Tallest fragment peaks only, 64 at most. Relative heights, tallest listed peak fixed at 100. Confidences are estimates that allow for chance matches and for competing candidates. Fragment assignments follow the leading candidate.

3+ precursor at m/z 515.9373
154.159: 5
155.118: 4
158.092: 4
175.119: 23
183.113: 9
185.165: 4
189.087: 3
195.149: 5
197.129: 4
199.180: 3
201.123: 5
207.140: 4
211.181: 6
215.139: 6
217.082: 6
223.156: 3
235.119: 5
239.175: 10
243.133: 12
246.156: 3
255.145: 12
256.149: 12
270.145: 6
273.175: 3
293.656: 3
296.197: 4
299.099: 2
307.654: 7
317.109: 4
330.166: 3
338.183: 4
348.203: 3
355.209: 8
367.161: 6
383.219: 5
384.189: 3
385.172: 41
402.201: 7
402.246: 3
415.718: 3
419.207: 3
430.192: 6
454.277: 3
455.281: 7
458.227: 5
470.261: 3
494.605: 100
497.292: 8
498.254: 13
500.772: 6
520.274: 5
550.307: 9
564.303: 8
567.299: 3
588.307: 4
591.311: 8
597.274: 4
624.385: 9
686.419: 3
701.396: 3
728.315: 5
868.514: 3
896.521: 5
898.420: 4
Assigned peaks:
y1+ 175.119
y3+ 419.207
b3++ 243.133
b4++ 307.654
b7++ 458.227
b9++ 564.303
y1-NH3+ 158.092
y3-CH4SO+ 355.209
y4-CH4SO+ 454.277
y6-CH4SO+ 624.385
b4-NH3+ 597.274
b5-NH3+ 728.315
b7-NH3+ 898.420
precursor-CH4SO+++ 494.605
Leading candidate: (+57.02)-RRDEMLGLVPM(+15.99)R
Conf.: unlikely, 25%
Other contenders: RRD(+57.02)EMLGLVPM(+15.99)R (unlikely, 10%)
The peaks do not settle the modification site.
Measured neutral mass: 1544.790 Da

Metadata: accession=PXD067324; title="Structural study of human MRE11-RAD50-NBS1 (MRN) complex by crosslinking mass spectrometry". The sample under study is from Homo sapiens. The digest was prepared with trypsin. The instrument was Orbitrap Exploris 480. Multiply charged fragments may be listed at their singly charged m/z, since the data were charge-deconvoluted.